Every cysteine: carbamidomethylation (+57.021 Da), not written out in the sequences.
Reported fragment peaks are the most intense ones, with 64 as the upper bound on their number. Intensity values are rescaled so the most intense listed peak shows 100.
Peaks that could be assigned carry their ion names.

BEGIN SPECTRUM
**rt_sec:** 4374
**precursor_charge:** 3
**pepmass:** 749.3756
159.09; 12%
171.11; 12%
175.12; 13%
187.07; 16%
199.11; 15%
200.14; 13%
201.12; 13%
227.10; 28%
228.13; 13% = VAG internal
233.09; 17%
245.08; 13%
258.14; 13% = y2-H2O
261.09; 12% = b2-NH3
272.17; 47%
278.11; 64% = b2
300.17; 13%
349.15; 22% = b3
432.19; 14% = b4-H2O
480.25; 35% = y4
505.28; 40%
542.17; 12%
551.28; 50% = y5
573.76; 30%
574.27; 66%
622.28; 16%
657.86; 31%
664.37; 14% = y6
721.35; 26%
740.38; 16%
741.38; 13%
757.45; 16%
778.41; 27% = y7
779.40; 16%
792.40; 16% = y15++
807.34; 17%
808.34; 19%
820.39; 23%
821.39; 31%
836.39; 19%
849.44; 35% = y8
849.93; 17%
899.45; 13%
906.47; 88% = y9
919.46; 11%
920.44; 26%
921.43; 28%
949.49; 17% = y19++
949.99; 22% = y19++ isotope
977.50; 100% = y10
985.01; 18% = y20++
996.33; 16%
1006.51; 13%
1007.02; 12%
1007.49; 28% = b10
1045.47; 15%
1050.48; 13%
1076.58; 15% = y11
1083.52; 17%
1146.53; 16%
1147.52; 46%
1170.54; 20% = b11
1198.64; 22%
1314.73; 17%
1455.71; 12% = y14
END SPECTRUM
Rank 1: YNATVGGKTDYVAGANIAGFEK - very strong
Modifications: none; Formula: C100H152N26O33; Backbone bonds with an ion: 13 of 21; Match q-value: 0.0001; Order not fixed by the main ion series: Y1-N2, T4-G7, T9-D10, G19-K22

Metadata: Proteins were cut into peptides with trypsin.